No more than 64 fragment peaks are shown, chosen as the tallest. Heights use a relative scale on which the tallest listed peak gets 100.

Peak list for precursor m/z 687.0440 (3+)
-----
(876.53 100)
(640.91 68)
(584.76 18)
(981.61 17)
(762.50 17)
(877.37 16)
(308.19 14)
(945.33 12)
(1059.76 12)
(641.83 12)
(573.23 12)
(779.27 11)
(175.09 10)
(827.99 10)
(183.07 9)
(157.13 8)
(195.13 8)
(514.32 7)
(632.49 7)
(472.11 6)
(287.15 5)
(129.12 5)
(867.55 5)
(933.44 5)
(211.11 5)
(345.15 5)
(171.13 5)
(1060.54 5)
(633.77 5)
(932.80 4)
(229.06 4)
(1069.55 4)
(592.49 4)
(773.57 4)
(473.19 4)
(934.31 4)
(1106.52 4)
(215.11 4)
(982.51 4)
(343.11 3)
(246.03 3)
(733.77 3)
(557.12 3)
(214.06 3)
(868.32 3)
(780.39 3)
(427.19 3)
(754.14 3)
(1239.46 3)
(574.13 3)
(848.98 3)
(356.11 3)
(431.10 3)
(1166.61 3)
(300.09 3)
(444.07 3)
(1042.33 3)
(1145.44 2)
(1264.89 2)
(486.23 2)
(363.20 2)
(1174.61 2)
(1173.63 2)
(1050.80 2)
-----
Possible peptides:
#1 PPIPMNEPPPGFRDILLR: 0.99
Formula: C95H151N25O24S; Monoisotopic mass: 2058.1085 Da; Backbone bonds with an ion: 9 of 17; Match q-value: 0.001; Species: Xenopus laevis; Measured neutral mass: 2058.110 Da; Cleavage: one end was not made by the enzyme; Residues the ladder does not order: N6-E7, P9-D14
Matched peaks:
mz,ion
876.53,y15^2
640.91,y11^2
584.76,y15^3
981.61,y17^2
762.50,y13^2
308.19,b3
779.27,b7
175.09,y1
827.99,y14^2
157.13,y1-H2O
195.13,b2
514.32,y4
592.49,y10^2
773.57,b14^2
780.39,b7 13C
1166.61,y10-NH3

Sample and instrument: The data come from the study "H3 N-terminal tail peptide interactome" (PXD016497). Derived from Xenopus laevis. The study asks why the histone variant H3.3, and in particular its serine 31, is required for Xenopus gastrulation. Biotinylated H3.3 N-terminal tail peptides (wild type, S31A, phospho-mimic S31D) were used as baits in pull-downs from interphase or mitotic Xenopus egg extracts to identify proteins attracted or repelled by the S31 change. Sample conditions: material: egg extract; extract: biotinylated H3.3 N-terminal tail peptide pull-down, streptavidin beads. The peptides come from proteins digested with trypsin. The instrument was Orbitrap Fusion, and the fragmentation method was HCD. Fragment m/z values are accurate only to about 0.5.